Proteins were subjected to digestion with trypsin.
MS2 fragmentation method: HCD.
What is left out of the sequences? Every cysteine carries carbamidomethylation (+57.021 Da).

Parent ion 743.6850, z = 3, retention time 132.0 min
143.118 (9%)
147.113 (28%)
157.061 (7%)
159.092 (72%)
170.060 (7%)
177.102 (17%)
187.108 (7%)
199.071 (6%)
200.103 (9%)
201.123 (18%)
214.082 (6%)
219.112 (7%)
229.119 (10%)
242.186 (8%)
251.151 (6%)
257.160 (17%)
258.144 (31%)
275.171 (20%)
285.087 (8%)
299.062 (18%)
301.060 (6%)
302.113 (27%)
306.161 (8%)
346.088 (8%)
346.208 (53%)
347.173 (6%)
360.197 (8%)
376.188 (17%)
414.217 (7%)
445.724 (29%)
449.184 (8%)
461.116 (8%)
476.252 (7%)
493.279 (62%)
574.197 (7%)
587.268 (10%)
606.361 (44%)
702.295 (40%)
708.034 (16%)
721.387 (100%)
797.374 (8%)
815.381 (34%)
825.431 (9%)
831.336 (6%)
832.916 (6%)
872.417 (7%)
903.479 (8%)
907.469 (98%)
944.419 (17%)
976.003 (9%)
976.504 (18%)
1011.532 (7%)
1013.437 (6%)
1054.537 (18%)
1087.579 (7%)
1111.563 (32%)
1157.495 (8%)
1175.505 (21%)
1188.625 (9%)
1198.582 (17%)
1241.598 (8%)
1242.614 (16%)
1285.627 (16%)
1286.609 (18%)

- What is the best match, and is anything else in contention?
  {"LKDDDDLESSGFWDLFAQK": "99%"}

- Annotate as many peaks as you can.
  y1 147.113, y2 275.171, y3 346.208, y4 493.279, y5 606.361, y6 721.387, y7 907.469, y8 1054.537, y9 1111.563, y10 1198.582, y11 1285.627, b2 242.186, b5 587.268, b6 702.295, b7 815.381, b8 944.419, b11 1175.505, y2-H2O 257.160, y2-NH3 258.144, y4-NH3 476.252, y7-NH3²⁺ 445.724, b7-H2O 797.374, b9-H2O 1013.437, b11-H2O 1157.495, int AQ 200.103, int DL-CO 201.123, int FA 219.112, int DL 229.119, int WD 302.113, int DDD 346.088, int FAQ 347.173, int DLF 376.188, int FWD 449.184, int DDDD 461.116, Imm-W 159.092

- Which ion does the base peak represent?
  m/z 721.387 represents y6, namely the last 6 residues (DLFAQK), charge 1+.

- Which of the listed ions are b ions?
  b2, b5, b6, b7, b8 and b11.

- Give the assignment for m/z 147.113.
  The ion y1 accounts for m/z 147.113: the last residue (K), charge 1+.